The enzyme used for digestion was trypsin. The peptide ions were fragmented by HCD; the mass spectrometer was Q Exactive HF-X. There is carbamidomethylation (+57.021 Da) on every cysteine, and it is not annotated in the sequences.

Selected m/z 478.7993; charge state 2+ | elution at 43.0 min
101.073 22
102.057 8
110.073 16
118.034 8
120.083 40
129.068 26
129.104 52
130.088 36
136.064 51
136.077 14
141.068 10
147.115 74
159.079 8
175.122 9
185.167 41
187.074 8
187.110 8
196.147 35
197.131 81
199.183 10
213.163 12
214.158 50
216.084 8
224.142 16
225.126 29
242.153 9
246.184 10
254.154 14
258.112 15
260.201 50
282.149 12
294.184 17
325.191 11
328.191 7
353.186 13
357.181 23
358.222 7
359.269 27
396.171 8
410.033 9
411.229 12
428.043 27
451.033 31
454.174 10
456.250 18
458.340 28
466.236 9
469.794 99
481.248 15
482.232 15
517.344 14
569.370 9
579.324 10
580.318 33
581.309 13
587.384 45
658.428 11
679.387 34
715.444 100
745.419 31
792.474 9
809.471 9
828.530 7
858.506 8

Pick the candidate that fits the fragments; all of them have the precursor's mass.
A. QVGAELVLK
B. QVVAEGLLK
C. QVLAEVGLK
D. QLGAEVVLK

Choice D (QLGAEVVLK). Matched b and y ions: 4 for A, 3 for B, 3 for C and 9 for D.

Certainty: near certain, 99%
Fragment ions:
  715.444 y7
  469.794 p-H2O 2+
  147.115 y1
  129.104 y1-H2O
  260.201 y2
  214.158 a2
  587.384 y5
  185.167 int(VL-CO)
  130.088 y1-NH3
  679.387 b7-H2O
  580.318 b6-H2O
  225.126 b2-NH3
  458.340 y4
  359.269 y3
  129.068 int(GA)
  357.181 int(GAEV)
  101.073 a1
  224.142 b2-H2O
  482.232 b5-NH3
  258.112 int(GAE)
  481.248 b5-H2O
  353.186 b4-NH3
  282.149 b3-NH3
  213.163 int(VL)
  658.428 y6
  242.153 b2
  569.370 y5-H2O
  792.474 b8-H2O
  102.057 imm. E
  328.191 int(EVV)
  358.222 y7 2+
  828.530 y8